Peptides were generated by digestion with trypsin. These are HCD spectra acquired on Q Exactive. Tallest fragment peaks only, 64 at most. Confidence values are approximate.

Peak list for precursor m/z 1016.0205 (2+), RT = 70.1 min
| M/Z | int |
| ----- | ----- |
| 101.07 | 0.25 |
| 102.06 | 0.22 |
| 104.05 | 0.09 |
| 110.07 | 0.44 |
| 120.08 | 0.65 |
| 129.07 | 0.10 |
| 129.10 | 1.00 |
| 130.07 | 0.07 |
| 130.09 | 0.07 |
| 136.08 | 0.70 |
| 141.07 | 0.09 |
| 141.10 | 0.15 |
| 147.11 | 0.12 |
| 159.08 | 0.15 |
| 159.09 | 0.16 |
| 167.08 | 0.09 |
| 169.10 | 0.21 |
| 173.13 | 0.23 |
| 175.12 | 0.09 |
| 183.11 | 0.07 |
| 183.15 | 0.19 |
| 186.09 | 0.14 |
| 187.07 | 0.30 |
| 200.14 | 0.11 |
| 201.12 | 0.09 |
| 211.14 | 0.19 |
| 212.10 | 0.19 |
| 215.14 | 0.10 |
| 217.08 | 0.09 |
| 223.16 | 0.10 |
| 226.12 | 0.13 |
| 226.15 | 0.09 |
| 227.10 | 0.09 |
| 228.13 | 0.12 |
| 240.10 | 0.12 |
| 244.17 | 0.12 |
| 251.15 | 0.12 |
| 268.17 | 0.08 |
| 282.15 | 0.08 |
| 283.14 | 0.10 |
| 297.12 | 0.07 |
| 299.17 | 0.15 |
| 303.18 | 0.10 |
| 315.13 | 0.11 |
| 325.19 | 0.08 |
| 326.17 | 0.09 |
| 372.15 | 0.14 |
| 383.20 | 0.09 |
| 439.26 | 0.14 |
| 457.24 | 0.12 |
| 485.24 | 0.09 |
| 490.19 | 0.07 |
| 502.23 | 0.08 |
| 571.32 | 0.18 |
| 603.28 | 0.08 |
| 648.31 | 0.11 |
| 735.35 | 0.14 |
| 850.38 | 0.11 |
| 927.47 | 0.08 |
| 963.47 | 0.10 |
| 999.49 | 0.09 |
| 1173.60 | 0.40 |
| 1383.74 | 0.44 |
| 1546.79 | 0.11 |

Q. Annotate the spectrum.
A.
mz,ion
129.10,y1-H2O
136.08,imm. Y
1173.60,y11
187.07,b2
101.07,imm. Q
102.06,imm. E
299.17,int(QGL)
159.08,a2
439.26,int(PLLN(+0.98))
735.35,y7
372.15,b4
457.24,a5
147.11,y1
1546.79,y14
315.13,b3
850.38,y8
963.47,y9
485.24,b5
130.09,y1-NH3
297.12,b3-H2O

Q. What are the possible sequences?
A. GEQGLYPLPLLN(+0.98)STLDDGK
P(correct): 99%

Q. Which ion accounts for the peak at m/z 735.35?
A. m/z 735.35 represents y7, namely the last 7 residues (STLDDGK), charge 1+.

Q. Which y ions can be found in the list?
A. y1, y7, y8, y9, y11 and y14.

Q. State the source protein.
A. Paired box protein Pax-8 (PAX8, Q06710), residues 257 to 275.

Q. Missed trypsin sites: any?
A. None were missed.